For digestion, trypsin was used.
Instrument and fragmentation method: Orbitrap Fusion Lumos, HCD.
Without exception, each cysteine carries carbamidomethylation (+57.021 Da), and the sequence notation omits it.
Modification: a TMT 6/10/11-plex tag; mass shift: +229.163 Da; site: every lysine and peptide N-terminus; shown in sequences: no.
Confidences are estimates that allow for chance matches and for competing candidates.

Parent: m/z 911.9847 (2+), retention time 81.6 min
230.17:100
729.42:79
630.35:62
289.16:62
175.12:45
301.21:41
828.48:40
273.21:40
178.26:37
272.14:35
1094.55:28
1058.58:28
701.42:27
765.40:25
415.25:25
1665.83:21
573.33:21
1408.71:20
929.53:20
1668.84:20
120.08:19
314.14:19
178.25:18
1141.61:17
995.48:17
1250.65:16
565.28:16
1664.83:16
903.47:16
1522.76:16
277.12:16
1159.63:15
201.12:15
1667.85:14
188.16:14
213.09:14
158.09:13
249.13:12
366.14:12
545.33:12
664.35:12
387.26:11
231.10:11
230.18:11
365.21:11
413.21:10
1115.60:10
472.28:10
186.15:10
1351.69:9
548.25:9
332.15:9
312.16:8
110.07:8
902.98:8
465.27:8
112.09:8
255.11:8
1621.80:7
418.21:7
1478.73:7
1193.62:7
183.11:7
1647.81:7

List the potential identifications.
ANGTGVVTETVFENR
Certainty: almost certain

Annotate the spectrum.
112.09 R-17 immonium, 120.08 F immonium, 158.09 y1-17, 175.12 y1, 183.11 int VT-18, 201.12 int VT, 213.09 int TE-18, 230.17 intact tag, 231.10 int TE, 249.13 int FE-28, 272.14 y2-17, 273.21 a1, 277.12 int FE, 289.16 y2, 301.21 b1, 314.14 int TET-18, 332.15 int TET, 387.26 a2, 415.25 b2, 418.21 y3, 472.28 b3, 545.33 a4, 548.25 y4-17, 565.28 y4, 573.33 b4, 630.35 b5, 664.35 y5, 701.42 a6, 729.42 b6, 765.40 y6, 828.48 b7, 902.98 precursor-18^2+, 903.47 precursor-17^2+, 929.53 b8, 995.48 y8, 1058.58 b9, 1094.55 y9, 1141.61 b10-18, 1159.63 b10, 1193.62 y10, 1250.65 y11, 1351.69 y12, 1408.71 y13, 1522.76 y14

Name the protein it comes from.
UDP-N-acetylglucosamine 1-carboxyvinyltransferase (murA, B8FZ31), residues 316 to 330.

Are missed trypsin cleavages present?
Missed cleavages: none.